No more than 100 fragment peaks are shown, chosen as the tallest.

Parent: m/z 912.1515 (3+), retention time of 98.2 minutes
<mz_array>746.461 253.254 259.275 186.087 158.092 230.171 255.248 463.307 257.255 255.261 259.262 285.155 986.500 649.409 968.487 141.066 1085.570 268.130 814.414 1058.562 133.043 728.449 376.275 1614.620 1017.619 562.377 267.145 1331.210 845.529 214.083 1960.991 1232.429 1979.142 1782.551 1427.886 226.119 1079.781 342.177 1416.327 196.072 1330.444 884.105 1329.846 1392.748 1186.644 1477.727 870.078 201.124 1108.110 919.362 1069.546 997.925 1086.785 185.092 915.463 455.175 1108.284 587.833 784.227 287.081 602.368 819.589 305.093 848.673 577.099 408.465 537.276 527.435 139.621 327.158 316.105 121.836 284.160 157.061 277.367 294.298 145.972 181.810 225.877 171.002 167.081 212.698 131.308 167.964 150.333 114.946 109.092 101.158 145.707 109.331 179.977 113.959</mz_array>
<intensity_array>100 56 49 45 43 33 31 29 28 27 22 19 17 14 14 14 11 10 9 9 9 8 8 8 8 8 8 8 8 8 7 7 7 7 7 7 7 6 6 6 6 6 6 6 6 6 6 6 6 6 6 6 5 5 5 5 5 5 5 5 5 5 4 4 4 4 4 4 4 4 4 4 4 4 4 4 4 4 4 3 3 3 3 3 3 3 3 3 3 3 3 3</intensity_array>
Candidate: NAVGC(+57.02)SLTTPEK(+229.16)DDATVPSVSK(+229.16)
Confidence in the match: highly likely, 90%
Other possibilities: none found
Precursor mass error: +2.4 ppm; Share of listed intensity explained: 40%; Backbone bonds with an ion: 10 of 21; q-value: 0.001; Order not fixed by the main ion series: N1-A2, C5-D14, A15-T16
Peaks accounted for:
y5 746.461
b2 186.087
a2 158.092
tag ion 230.171
y2 463.307
b3 285.155
y4 649.409
b3-NH3 268.130
internal PEK(+229.16)DD 814.414
imm(C(cam)) 133.043
y5-H2O 728.449
y1 376.275
y8 1017.619
y3 562.377
b3-H2O 267.145
y6 845.529
b4 342.177
y17-H2O++ 1108.110
internal GC(+57.02)S-H2O 287.081
internal GC(+57.02)S 305.093
internal VPS 284.160

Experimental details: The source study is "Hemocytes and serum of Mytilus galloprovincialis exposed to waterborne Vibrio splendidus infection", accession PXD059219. Derived from Mytilus galloprovincialis. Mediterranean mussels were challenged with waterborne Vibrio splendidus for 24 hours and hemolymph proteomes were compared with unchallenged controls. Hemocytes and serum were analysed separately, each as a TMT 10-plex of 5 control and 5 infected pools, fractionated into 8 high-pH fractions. The sample: run type: fraction series; material: hemocytes; tmt mix: 5 control and 5 Vibrio splendidus infected pools; fraction: high pH fraction 4. The digestion used trypsin. These spectra were measured on LTQ Orbitrap Elite.